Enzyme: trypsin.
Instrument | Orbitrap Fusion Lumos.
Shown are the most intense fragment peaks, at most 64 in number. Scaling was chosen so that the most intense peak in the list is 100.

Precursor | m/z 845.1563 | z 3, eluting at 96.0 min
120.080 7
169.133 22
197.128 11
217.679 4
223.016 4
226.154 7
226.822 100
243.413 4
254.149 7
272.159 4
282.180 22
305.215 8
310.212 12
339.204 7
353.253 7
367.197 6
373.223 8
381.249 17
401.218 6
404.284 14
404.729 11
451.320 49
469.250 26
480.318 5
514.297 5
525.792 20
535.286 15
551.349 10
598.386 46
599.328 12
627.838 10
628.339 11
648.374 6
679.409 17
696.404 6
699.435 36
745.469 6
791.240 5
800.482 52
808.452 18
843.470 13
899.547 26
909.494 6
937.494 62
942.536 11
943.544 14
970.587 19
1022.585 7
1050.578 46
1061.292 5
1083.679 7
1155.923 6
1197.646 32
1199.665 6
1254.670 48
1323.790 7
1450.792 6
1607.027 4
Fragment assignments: 120.08 = immonium F, 169.13 = internal PV-CO, 197.13 = internal PV, 254.15 = internal GPV, 272.16 = internal AVT, 305.22 = cleaved tag, 310.21 = internal PVL, 381.25 = internal PVLA, 401.22 = internal FGPV, 404.28 = b1, 451.32 = y1, 480.32 = internal PVLAV, 551.35 = b2, 598.39 = y2, 679.41 = b3, 699.44 = y3, 800.48 = y4, 808.45 = b4, 899.55 = y5, 909.49 = a5, 937.49 = b5, 970.59 = y6, 1022.59 = a6, 1050.58 = b6, 1083.68 = y7, 1197.65 = b7, 1254.67 = b8, 1450.79 = b10
What it could be: {"(tmtpro)-VFQEEIFGPVLAVTTFK(tmtpro)": "99%"}
Modified residues: a TMTpro tag on the N-terminus and a TMTpro tag on K17; Error: -0.7 ppm; Explained intensity: 62%; Bond coverage: 15 of 16